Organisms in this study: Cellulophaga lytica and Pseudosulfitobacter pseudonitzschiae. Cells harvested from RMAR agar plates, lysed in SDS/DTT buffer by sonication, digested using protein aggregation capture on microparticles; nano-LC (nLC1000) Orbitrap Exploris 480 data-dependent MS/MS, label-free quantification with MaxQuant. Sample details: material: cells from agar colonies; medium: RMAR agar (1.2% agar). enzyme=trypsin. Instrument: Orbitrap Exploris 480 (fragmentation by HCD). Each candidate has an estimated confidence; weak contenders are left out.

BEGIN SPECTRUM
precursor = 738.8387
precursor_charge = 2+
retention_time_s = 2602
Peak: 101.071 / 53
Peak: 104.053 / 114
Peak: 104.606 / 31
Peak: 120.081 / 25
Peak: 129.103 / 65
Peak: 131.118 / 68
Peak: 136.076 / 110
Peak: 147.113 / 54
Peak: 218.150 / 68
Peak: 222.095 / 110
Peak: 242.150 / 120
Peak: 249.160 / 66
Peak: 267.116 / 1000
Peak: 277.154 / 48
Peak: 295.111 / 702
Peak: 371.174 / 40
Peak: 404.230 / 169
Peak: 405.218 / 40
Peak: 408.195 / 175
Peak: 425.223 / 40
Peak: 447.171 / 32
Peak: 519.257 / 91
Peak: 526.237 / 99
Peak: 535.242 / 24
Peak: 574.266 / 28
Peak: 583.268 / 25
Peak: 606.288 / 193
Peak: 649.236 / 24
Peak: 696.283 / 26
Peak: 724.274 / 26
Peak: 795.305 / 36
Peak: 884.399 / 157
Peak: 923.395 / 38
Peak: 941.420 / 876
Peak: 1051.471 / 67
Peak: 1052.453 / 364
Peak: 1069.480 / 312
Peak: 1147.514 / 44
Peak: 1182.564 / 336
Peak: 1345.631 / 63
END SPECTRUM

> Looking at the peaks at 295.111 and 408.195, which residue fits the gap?
The gap comes to 113.084. The residue that fits is leucine or isoleucine (L/I), residue mass 113.084.

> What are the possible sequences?
- MYLQGFMSDWAK	secure

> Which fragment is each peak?
imm. Q (101.071) | imm. M (104.053) | imm. F (120.081) | y1-H2O (129.103) | imm. Y (136.076) | y1 (147.113) | y2 (218.150) | internal-LQ (242.150) | internal-YL-CO (249.160) | a2 (267.116) | internal-YL (277.154) | b2 (295.111) | y3 (404.230) | b3 (408.195) | y4 (519.257) | y9-H2O²⁺ (526.237) | y9²⁺ (535.242) | y10-NH3²⁺ (583.268) | y5 (606.288) | y7 (884.399) | y8 (941.420) | y9-H2O (1051.471) | y9-NH3 (1052.453) | y9 (1069.480) | y10 (1182.564) | y11 (1345.631)

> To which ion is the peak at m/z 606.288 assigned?
For m/z 606.288, the assignment is y5: the last 5 residues (SDWAK), charge 1+.

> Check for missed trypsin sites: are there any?
The peptide contains none.

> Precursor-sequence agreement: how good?
The calculated m/z equals 738.8361; accordingly, the error equals +3.5 ppm.